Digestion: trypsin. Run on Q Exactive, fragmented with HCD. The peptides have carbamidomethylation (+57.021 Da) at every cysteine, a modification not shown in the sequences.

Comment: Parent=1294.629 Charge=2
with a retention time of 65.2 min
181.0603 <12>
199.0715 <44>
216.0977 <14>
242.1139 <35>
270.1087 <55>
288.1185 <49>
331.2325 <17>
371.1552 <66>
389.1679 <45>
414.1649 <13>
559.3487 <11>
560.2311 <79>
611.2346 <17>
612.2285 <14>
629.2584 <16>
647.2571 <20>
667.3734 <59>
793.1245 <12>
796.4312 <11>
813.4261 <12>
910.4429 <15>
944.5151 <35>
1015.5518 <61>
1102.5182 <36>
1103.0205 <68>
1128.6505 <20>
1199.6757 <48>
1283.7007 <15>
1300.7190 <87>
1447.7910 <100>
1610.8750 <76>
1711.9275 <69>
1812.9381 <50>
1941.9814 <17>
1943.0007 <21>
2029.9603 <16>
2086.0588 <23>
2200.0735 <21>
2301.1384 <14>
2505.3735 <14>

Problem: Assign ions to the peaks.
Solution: 199.0715 is b2-H2O | 216.0977 is int. TN | 270.1087 is b3-H2O | 288.1185 is b3 | 331.2325 is y3 | 371.1552 is b4-H2O | 389.1679 is b4 | 559.3487 is y5 | 560.2311 is b6 | 629.2584 is b7-H2O | 647.2571 is b7 | 944.5151 is y8 | 1015.5518 is y9 | 1128.6505 is y10 | 1199.6757 is y11 | 1283.7007 is y12-NH3 | 1300.7190 is y12 | 1447.7910 is y13 | 1610.8750 is y14 | 1711.9275 is y15 | 1812.9381 is y16 | 1941.9814 is y17 | 1943.0007 is y17 isotope | 2086.0588 is y19 | 2200.0735 is y20 | 2301.1384 is y21

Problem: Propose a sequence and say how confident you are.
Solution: (+42.01)-SSATNGSETTYFTAIANRDVEALK
Est. probability: 0.99